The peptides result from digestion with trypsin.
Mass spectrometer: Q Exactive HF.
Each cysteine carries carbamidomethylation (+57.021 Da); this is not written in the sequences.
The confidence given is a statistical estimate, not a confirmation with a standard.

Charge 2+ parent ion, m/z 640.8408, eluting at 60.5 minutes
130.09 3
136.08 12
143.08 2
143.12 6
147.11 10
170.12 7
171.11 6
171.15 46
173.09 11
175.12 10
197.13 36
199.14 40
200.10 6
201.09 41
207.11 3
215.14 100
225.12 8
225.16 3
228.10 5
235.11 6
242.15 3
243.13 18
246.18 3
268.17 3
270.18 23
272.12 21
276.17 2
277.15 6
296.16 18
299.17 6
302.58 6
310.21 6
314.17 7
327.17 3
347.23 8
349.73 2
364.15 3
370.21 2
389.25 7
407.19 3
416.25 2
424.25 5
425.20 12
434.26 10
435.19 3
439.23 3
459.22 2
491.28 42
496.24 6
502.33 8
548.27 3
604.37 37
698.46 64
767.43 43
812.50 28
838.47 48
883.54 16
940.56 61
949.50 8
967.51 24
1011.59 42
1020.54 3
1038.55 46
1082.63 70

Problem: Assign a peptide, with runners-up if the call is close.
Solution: EIAEAYLGSTVK (very high)

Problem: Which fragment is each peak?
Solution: y1-NH3 at 130.09; Imm-Y at 136.08; int(LG-CO) at 143.12; y1 at 147.11; int(LG) at 171.11; int(AE-CO) at 173.09; int(AE) at 201.09; int(AY-CO) at 207.11; a2 at 215.14; b2-H2O at 225.12; int(AY) at 235.11; b2 at 243.13; y2 at 246.18; int(AEA) at 272.12; int(YL) at 277.15; b3-H2O at 296.16; b3 at 314.17; y3 at 347.23; int(EAY) at 364.15; y4-H2O at 416.25; b4-H2O at 425.20; y4 at 434.26; int(AEAY) at 435.19; y5 at 491.28; b5-H2O at 496.24; y6 at 604.37; y7 at 767.43; y8 at 838.47; y9-H2O at 949.50; y9 at 967.51; y10-H2O at 1020.54; y10 at 1038.55
Likely co-fragmented peptide: VVAAGANPVLITR (2+), giving y1 at 175.12; b2 at 199.14; b3 at 270.18; y2 at 276.17; y3 at 389.25; y4 at 502.33; y6 at 698.46; y7 at 812.50; y8 at 883.54; y9 at 940.56; y10 at 1011.59; y11 at 1082.63